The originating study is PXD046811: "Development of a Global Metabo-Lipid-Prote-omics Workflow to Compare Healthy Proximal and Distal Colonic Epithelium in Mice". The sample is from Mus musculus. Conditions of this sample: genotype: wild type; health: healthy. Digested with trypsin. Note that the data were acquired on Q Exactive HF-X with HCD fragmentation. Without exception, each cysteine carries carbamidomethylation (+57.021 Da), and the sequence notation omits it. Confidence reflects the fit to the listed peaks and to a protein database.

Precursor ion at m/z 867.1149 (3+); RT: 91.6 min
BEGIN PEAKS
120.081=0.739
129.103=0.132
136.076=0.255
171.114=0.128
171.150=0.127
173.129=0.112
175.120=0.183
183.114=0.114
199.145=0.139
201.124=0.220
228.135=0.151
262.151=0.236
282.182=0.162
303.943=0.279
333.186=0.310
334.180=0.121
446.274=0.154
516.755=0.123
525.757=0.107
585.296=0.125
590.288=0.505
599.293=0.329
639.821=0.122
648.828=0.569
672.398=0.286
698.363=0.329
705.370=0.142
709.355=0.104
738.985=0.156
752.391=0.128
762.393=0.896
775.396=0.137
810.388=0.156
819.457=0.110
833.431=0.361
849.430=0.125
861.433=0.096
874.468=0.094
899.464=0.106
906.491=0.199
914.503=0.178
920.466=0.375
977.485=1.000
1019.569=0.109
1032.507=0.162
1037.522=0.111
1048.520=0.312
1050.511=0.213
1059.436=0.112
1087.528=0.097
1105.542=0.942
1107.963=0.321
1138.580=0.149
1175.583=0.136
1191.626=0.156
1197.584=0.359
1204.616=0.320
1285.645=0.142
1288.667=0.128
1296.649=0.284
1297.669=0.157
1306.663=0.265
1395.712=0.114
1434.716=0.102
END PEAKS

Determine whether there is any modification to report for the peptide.
Modifications to report: none.

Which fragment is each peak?
  175.120 y1
  262.151 y2
  333.186 y3
  446.274 y4
  705.370 y6
  762.393 y7
  833.431 y8
  920.466 y9
  977.485 y10
  1048.520 y11
  1105.542 y12
  1204.616 y13
  171.114 b2
  1050.511 b10
  525.757 b10++
  1197.584 b11
  599.293 b11++
  1296.649 b12
  648.828 b12++
  1395.712 b13
  698.363 b13++
  1087.528 y12-H2O
  1032.507 b10-H2O
  516.755 b10-H2O++
  590.288 b11-H2O++
  639.821 b12-H2O++
  861.433 parent-NH3+++
  171.150 int(VV-CO)
  199.145 int(VV)
  228.135 int(VGA)
  120.081 imm. F
  136.076 imm. Y

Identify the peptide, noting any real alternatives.
VASVGKDEYTFVVVGAGSAGCVLASR
ID confidence: firm, 99%
Runners-up: none found

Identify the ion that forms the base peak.
mz=977.485; ion=y10; description=the last 10 residues (GSAGCVLASR), charge 1+

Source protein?
Choline dehydrogenase, mitochondrial (Chdh, Q8BJ64), residues 35 to 60.

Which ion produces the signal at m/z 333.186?
m/z 333.186 is identified as y3, representing the last 3 residues (ASR), charge 1+.